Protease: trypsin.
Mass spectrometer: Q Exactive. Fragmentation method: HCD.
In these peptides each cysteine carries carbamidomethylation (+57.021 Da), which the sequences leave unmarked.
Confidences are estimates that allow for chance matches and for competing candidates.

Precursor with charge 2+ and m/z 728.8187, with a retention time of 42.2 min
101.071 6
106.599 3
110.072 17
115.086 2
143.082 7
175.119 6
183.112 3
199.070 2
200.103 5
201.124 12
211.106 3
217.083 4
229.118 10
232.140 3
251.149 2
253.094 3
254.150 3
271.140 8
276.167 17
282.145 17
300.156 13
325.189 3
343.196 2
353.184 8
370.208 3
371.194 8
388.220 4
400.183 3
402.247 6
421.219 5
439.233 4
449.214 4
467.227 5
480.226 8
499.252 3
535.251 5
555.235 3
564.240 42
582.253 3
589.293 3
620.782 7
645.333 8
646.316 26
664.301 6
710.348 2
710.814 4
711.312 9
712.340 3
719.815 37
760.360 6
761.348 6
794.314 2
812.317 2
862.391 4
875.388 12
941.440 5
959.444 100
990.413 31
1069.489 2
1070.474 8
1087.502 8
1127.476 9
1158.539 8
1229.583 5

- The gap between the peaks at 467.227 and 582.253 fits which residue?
  Between the peaks lies a gap of 115.026, matching aspartate (D), for which the residue mass is 115.027.

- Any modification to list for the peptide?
  No modifications to list.

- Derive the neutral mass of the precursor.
  Subtract 1.00728 from the m/z and multiply the result by 2: 1455.623 Da.

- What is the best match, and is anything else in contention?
  ESLHDDDNEGLGR 99%

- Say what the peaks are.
  564.240: y(10)^2+; 719.815: prec-H2O^2+; 990.413: y(9); 110.072: Imm-H; 282.145: int(EGL-H2O); 300.156: int(EGL); 875.388: y(8); 1127.476: y(10); 645.333: y(6); 620.782: y(11)^2+; 760.360: y(7); 175.119: y(1); 664.301: y(12)^2+; 402.247: y(4); 467.227: b(4); 449.214: b(4)-H2O; 217.083: b(2); 439.233: a(4); 232.140: y(2); 582.253: b(5); 555.235: y(10)-H2O^2+; 199.070: b(2)-H2O

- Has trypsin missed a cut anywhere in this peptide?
  Count: 0.